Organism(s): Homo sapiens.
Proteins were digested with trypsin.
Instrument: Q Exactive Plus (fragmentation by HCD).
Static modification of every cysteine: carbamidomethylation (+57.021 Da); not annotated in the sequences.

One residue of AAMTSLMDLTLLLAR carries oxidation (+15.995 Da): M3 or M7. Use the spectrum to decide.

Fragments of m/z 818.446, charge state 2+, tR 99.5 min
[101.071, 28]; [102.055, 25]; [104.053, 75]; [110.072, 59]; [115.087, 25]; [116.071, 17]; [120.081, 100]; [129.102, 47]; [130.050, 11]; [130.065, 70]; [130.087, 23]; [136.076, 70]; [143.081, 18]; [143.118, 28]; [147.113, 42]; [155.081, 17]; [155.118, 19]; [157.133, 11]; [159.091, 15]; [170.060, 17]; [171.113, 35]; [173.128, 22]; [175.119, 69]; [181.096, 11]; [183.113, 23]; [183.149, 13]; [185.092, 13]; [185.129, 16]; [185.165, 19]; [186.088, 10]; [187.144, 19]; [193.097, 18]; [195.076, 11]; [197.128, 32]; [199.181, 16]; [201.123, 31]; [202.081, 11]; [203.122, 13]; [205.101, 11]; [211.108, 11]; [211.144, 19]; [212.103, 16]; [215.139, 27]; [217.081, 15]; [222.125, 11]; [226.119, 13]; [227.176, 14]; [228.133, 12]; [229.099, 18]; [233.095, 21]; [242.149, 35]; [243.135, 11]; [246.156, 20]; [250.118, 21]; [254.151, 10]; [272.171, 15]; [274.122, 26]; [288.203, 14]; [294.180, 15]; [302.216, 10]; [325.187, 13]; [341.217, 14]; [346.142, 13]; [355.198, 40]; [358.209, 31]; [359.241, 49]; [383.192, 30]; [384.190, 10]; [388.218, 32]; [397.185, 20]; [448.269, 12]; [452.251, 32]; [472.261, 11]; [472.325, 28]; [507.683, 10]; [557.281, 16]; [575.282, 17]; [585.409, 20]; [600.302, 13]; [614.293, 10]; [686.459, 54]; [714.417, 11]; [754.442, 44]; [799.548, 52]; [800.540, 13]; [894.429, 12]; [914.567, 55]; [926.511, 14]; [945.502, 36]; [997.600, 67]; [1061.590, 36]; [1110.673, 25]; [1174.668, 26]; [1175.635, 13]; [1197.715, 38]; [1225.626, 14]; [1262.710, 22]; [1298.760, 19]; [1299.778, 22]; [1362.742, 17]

Position of the modification: M7. Written out: AAMTSLM[Oxidation]DLTLLLAR. Placement on M7 fits b3 at 274.122, b6 at 575.282 and y9 at 1061.590; placement on M3 does not.

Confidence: 0.99
Fragment matches:
- 104.053: immonium M
- 115.087: a2
- 143.081: b2
- 175.119: y1
- 246.156: y2
- 274.122: b3
- 359.241: y3
- 472.325: y4
- 557.281: b6-H2O
- 575.282: b6
- 585.409: y5
- 686.459: y6
- 799.548: y7
- 914.567: y8
- 997.600: y9-CH4SO
- 1061.590: y9
- 1197.715: y11-CH4SO
- 1298.760: y12-CH4SO